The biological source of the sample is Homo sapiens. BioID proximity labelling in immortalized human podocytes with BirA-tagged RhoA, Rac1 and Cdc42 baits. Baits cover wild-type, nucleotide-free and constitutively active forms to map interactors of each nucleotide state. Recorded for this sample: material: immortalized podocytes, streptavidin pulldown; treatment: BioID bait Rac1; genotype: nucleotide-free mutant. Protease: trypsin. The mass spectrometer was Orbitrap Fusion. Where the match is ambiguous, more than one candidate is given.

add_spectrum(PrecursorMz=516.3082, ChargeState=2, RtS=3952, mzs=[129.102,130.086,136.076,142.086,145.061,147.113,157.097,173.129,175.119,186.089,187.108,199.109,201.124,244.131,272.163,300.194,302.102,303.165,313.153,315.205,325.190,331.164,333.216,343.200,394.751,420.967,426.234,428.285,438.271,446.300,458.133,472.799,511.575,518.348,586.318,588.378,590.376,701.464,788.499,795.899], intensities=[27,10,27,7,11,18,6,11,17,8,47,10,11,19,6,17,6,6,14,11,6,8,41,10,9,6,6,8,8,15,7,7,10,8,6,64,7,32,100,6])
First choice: SGVSLAALK(cm)K
Match confidence: likely
Annotation:
mz,ion
788.499,y7
588.378,y5
187.108,int VS
333.216,y2
701.464,y6
129.102,y1-18
244.131,b3
147.113,y1
300.194,int LK(cm)
446.300,y3
313.153,b4-18
173.129,int SL-28
201.124,int SL
315.205,y2-18
145.061,b2
343.200,int SLAA
130.086,y1-17
394.751,y7(2+)
331.164,b4
472.799,y9(2+)
272.163,int SLA
426.234,b5-18
157.097,int GV
586.318,b7